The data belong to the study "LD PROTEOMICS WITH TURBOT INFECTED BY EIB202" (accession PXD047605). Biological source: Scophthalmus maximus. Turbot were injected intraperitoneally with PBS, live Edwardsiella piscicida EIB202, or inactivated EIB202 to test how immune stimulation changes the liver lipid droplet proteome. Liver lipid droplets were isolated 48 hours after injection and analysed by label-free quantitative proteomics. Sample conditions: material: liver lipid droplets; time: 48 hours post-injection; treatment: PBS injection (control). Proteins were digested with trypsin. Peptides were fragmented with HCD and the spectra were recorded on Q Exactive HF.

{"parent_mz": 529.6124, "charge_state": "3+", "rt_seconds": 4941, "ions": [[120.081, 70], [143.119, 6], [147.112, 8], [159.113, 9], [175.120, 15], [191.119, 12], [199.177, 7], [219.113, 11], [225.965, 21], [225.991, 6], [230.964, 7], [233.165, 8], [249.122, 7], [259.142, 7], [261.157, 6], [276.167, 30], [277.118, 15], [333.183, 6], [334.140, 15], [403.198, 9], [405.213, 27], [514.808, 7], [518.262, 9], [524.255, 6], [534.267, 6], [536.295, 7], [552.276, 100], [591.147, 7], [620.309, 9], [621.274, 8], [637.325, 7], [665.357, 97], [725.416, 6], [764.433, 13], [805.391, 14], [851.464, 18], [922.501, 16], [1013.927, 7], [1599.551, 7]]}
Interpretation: FAFEGIASVLFETR
Est. probability: 99%
Runners-up: nothing close
Mods: none; Monoisotopic mass: 1585.8140 Da; Explained intensity: 74%; Bond coverage: 9 of 13; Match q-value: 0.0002; Neutral mass: 1585.815 Da; Residues whose order the peaks leave open: F1-A2, F3-I6
Annotation: y4+ at 552.276, y5+ at 665.357, imm. F at 120.081, y2+ at 276.167, y3+ at 405.213, y7+ at 851.464, y8+ at 922.501, y1+ at 175.120, int(FEG) at 334.140, int(FE) at 277.118, b8-H2O+ at 805.391, y6+ at 764.433, a2+ at 191.119, b2+ at 219.113, int(FE-CO) at 249.122, y2-NH3+ at 259.142, y4-H2O+ at 534.267, y5++ at 333.183